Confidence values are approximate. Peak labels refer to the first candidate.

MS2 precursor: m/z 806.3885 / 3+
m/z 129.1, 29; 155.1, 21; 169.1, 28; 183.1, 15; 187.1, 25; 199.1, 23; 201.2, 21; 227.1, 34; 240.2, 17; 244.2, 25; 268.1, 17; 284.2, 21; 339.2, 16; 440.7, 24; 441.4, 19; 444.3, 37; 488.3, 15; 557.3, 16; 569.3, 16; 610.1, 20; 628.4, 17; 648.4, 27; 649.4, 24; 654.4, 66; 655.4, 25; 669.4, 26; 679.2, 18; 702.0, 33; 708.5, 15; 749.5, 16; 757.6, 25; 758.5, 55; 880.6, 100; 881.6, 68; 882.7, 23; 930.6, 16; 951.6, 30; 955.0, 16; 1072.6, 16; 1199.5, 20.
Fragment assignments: y4 at 444.3, y5 +L at 557.3, y6 +P at 654.4, y8 +PE at 880.6, y9 +A at 951.6, y12^2 +PGL at 610.1, b11 at 1199.5, y1-H2O at 129.1, b2-NH3 at 169.1, b13-H3PO4^2 at 628.4, y6 13C at 655.4, y8 13C at 881.6
Possible identities:
1. KGSSEES[Phospho]LGEDPGLAPEPLPTVK (confidence 45%)
2. KGS[Phospho]SEESLGEDPGLAPEPLPTVK (confidence 25%)
3. KGSS[Phospho]EESLGEDPGLAPEPLPTVK (confidence 15%)
The peaks do not settle the modification site.
From protein: Ankyrin-2 (ANK2, Q01484) | Species: Homo sapiens | Observed mass: 2416.144 Da

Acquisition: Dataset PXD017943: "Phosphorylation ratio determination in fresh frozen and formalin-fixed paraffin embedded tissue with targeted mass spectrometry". Material from Homo sapiens was analysed. Sample conditions: material: fresh frozen brain tissue; clinical group: normal brain. Acquisition was done on Orbitrap Fusion Lumos. Low-resolution MS/MS; allow 0.5 m/z on fragment masses.